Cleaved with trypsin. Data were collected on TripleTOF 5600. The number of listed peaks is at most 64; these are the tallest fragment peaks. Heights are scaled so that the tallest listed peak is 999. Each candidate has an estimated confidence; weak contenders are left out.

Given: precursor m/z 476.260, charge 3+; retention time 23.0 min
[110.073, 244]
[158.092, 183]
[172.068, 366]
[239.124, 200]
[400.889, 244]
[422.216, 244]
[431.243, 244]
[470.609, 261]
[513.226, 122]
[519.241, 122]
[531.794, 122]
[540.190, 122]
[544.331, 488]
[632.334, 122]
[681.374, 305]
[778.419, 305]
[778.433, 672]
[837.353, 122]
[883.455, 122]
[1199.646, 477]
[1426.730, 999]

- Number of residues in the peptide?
  12 residues.

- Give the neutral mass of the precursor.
  Neutral mass = 3 × (m/z − 1.00728) = 1425.758 Da.

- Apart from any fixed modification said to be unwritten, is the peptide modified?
  Nope.

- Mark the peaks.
  431.243 -> y3 +QQR | 544.331 -> y4 +L | 681.374 -> y5 +H | 778.433 -> y6 +P | 531.794 -> y9^2 +GNL | 1199.646 -> y10 +H | 422.216 -> b4 | 883.455 -> b8 | 158.092 -> y1-NH3 | 110.073 -> imm H

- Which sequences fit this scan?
  INHGNLPHLQQR
Confidence: near certain

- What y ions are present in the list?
  y3, y4, y5, y6, y9 and y10.